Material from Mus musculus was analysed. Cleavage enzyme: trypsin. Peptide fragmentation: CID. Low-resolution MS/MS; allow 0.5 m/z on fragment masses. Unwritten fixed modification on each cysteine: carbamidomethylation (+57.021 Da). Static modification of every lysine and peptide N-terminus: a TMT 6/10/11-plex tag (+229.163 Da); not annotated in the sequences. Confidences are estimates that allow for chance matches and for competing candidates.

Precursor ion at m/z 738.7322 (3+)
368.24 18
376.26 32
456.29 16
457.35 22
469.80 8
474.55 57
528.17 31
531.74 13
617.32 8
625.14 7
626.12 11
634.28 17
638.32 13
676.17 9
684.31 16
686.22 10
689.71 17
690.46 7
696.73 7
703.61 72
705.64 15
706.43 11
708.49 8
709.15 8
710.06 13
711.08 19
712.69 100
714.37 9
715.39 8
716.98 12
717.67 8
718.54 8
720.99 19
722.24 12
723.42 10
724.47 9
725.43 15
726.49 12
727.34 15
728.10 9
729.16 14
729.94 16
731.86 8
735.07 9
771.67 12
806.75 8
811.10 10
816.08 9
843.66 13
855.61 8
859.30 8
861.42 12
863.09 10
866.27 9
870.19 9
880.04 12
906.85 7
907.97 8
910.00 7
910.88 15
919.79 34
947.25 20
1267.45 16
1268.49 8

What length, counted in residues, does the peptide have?
It contains 16 residues.

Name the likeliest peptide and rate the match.
GLQPLQDGNDPDPYVK (99%)

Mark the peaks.
  368.24 y4++
  376.26 y1
  474.55 y6++
  528.17 b3
  531.74 y7++
  617.32 y9++
  634.28 b10++
  638.32 y3
  843.66 y13++
  861.42 b14-H2O++
  866.27 b6
  870.19 b14++
  907.97 y14++
  910.88 b15-H2O++
  919.79 b15++
  947.25 y6
  1267.45 b10
  1268.49 b10 M+1

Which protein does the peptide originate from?
Phosphatidylinositol-4-phosphate 3-kinase catalytic subunit type 2 beta (Pik3c2b, E9QAN8), residues 1527 to 1542.